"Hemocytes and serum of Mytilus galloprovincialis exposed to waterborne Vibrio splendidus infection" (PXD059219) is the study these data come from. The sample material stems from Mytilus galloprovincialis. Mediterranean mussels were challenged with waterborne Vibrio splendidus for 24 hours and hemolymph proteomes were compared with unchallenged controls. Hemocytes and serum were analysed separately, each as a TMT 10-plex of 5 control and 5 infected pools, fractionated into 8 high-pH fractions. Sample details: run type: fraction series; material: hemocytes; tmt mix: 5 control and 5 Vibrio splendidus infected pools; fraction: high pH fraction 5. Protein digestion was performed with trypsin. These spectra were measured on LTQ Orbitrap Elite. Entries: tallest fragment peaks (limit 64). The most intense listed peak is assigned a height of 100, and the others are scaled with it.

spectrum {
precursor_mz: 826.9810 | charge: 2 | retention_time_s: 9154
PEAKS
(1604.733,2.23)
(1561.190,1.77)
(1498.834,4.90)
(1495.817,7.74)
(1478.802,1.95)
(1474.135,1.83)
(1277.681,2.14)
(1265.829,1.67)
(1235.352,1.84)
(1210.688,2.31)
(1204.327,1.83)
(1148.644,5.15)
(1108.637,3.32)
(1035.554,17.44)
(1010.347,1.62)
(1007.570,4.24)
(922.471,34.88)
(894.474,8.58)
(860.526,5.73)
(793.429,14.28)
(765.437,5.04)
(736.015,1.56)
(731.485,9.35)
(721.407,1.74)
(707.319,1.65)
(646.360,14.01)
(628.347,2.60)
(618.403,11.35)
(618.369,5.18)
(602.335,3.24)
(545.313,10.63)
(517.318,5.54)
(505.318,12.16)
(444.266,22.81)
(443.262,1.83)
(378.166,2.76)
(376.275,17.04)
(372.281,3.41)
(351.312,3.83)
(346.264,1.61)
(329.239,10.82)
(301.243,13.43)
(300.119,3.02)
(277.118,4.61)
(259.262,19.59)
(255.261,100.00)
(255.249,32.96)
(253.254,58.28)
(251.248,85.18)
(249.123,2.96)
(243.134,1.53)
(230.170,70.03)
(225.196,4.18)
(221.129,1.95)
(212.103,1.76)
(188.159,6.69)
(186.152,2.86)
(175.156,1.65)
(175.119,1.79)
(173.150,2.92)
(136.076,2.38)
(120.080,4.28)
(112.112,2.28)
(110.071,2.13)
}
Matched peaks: 376.275: y1 +K[TMT6plex], 505.318: y2 +E, 618.403: y3 +L, 731.485: y4 +L, 860.526: y5 +E, 1108.637: y7 +TF, 329.239: b1 +[TMT6plex]-V, 444.266: b2 +N[Deamidated], 545.313: b3 +T, 646.360: b4 +T, 793.429: b5 +F, 922.471: b6 +E, 1035.554: b7 +L, 1148.644: b8 +L, 1277.681: b9 +E, 628.347: b4-H2O, 301.243: a1, 517.318: a3, 618.369: a4, 765.437: a5, 894.474: a6, 378.166: int(TFE), 120.080: immonium F, 230.170: whole tag
Candidate: [TMT6plex]-VN[Deamidated]TTFELLEK[TMT6plex] (confidence 0.99)
Elemental formula: C70[13C]8H127N13[15N]2O23; Mass error: +2.2 ppm; Cleavages seen: 9 of 9; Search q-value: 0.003; Protein's organism: Mytilus galloprovincialis; Observed mass: 1651.947 Da